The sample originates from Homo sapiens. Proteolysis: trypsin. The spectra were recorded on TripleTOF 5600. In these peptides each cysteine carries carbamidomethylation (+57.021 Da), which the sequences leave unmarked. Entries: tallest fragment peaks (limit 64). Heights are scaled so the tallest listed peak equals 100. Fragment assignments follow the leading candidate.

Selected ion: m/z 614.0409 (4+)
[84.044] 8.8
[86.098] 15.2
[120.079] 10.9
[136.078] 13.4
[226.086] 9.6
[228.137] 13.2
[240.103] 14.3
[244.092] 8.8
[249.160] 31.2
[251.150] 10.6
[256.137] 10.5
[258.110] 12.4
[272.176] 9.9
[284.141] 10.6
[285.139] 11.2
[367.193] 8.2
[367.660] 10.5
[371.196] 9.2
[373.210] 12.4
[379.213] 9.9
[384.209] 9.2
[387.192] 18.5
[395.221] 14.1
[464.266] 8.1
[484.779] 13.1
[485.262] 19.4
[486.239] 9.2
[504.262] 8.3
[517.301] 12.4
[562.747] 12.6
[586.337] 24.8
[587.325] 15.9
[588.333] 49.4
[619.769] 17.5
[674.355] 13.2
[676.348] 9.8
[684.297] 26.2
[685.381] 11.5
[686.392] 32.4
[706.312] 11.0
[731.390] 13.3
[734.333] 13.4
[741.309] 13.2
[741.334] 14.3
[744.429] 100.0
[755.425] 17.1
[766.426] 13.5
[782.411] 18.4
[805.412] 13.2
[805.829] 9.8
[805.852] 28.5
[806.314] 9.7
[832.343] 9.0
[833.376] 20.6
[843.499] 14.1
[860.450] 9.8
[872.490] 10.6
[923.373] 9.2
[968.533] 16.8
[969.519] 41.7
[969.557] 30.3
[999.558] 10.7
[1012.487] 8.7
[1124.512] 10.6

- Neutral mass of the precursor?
  2452.134 Da, where the mass equals 4 times (m/z − 1.00728).

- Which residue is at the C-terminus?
  Lysine, i.e. K.

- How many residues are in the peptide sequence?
  It has 21 residues.

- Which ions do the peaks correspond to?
  y4 517.301, y5 +A 588.333, y7 +GV 744.429, y8 +V 843.499, b2 +HI 251.150, b6++ 367.660, b7 +V 833.376, b9 +YQ 1124.512, b9++ 562.747, b10++ +N 619.769, b11++ +E 684.297, b12++ +N 741.309, b13++ +E 805.829, y3-NH3 387.192, internal GVA 228.137, internal IQE 371.196, Imm-E-H2O 84.044, Imm-L/I 86.098, Imm-Y 136.078

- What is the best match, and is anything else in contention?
  HIDCAHVYQNENEVGVAIQEK
Reliability: 0.99
Runners-up: none in contention

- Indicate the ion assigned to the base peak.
  m/z 744.429: y7, the last 7 residues (GVAIQEK), charge 1+.

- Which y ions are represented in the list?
  y4, y5, y7 and y8.